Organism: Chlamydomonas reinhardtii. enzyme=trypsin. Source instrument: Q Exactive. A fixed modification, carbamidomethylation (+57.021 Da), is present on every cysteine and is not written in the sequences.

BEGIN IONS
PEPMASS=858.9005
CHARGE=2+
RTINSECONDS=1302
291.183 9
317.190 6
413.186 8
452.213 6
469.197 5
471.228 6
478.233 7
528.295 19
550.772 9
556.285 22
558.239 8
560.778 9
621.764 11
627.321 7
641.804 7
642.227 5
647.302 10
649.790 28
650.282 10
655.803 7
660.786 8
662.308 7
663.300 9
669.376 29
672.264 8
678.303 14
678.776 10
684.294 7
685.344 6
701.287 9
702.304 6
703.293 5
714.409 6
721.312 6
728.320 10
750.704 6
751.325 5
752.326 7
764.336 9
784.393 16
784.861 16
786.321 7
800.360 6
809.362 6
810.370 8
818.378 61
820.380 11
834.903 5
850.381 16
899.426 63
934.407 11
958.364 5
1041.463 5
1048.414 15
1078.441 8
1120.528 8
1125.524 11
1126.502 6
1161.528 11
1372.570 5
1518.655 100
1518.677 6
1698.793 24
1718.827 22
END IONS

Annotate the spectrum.
478.233 -> y(4), 721.312 -> y(6) +EN, 818.378 -> y(7) +P, 1048.414 -> y(9) +DD, 1161.528 -> y(10) +L, 649.790 -> y(11)²⁺ +H, 678.303 -> y(12)²⁺ +G, 1518.655 -> y(13) +Y, 809.362 -> y(14)²⁺ +V, 556.285 -> b(5), 669.376 -> b(6) +L, 784.393 -> b(7) +D, 899.426 -> b(8) +D, 1125.524 -> b(10) +PE, 655.803 -> b(12)²⁺ +NA, 800.360 -> y(7)-H2O, 751.325 -> y(13)-NH3²⁺, 647.302 -> b(12)-NH3²⁺, 528.295 -> a(5), 850.381 -> prec-NH3²⁺, 672.264 -> int. PENAEM

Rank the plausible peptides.
VVYGHLDDPENAEMK [very strong, 99%]

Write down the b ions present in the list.
b5, b6, b7, b8, b10 and b12.

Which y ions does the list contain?
y4, y6, y7, y9, y10, y11, y12, y13 and y14.

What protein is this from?
Aconitate hydratase, mitochondrial (CHLRE_01g042750v5, A0A2K3E7I5), residues 100 to 114.

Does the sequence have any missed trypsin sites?
None were missed.